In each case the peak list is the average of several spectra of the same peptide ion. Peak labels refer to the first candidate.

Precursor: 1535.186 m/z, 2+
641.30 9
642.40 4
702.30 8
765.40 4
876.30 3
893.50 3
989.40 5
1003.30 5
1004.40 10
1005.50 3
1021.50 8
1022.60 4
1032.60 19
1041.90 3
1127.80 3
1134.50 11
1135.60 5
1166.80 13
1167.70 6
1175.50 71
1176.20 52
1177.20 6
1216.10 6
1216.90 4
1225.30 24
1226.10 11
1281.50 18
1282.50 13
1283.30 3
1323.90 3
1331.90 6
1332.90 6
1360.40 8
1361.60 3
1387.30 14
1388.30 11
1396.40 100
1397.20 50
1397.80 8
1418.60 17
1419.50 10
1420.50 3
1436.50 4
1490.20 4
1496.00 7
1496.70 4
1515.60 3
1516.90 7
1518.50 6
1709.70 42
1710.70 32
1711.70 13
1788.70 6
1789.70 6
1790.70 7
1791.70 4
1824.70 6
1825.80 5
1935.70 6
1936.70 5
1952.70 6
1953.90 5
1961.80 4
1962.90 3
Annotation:
- 765.40: y6
- 1021.50: y8
- 1134.50: y9
- 1281.50: y10
- 1418.60: y11
- 1709.70: y13
- 1824.70: y14
- 1952.70: y16
- 1175.50: y20 2+
- 1225.30: y21 2+
- 1396.40: y25 2+
- 989.40: b10
- 1788.70: b17
- 876.30: y7-NH3
- 1003.30: y8-H2O
- 1004.40: y8-NH3
- 1387.30: y25-H2O 2+
- 702.30: b7-H2O
- 1005.50: y8-NH3 isotope
- 1022.60: y8 isotope
- 1135.60: y9 isotope
- 1282.50: y10 isotope
- 1419.50: y11 isotope
- 1710.70: y13 isotope
- 1789.70: b17 isotope
- 1825.80: y14 isotope
Interpretation: YDGATIVPGDQGADYQHFIQQC(cam)TDDVR
How sure: 99%
Modifications: carbamidomethylation on C22
Elemental formula: C131H193N37O47S
Backbone bonds with an ion: 12 of 26
Protein match: Coactosin-like protein (Cotl1, B0BNA5)
Residues: 31-57
Organism: Rattus norvegicus

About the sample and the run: The specimen is from Rattus norvegicus. Spectra were acquired by CID fragmentation. Low-resolution MS/MS; allow 0.5 m/z on fragment masses.